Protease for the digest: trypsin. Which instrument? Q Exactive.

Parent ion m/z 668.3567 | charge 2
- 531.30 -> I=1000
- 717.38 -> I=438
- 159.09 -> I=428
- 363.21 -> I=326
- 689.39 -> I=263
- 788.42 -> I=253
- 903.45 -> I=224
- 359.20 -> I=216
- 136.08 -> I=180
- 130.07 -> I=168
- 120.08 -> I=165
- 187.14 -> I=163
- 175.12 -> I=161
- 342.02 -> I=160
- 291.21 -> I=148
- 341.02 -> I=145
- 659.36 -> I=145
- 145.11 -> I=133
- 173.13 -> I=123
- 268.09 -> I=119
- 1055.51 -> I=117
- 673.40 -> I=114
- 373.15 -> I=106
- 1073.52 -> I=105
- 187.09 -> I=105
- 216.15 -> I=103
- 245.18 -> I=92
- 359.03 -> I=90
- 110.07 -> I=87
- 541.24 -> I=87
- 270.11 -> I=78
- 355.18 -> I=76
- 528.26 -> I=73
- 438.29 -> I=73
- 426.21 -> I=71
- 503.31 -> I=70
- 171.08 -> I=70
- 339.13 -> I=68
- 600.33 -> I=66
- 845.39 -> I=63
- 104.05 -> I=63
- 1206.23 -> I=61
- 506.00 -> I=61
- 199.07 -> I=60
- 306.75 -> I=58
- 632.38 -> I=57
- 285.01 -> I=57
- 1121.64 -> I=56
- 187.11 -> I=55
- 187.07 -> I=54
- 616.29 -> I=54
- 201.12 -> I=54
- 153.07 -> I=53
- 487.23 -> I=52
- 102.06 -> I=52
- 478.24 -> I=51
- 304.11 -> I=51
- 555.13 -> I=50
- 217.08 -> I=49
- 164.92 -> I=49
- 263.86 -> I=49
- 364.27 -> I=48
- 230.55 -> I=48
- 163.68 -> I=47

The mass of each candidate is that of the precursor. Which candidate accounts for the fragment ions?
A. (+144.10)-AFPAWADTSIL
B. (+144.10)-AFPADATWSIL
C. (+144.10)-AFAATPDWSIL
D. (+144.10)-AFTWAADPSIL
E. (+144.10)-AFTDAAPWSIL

A.

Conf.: very strong
Ions assigned:
* 245.18 = y2
* 216.15 = b1
* 363.21 = b2
* 531.30 = b4
* 717.38 = b5
* 788.42 = b6
* 903.45 = b7
* 1073.52 = b9-18
* 503.31 = a4
* 689.39 = a5
* 173.13 = int(SI-28)
* 187.07 = int(AD)
* 199.07 = int(DT-18)
* 201.12 = int(SI)
* 217.08 = int(DT)
* 304.11 = int(DTS)
* 355.18 = int(PAW)
* 373.15 = int(WAD)
* 426.21 = int(PAWA)
* 541.24 = int(PAWAD)
* 120.08 = imm(F)
* 159.09 = imm(W)
* 145.11 = whole tag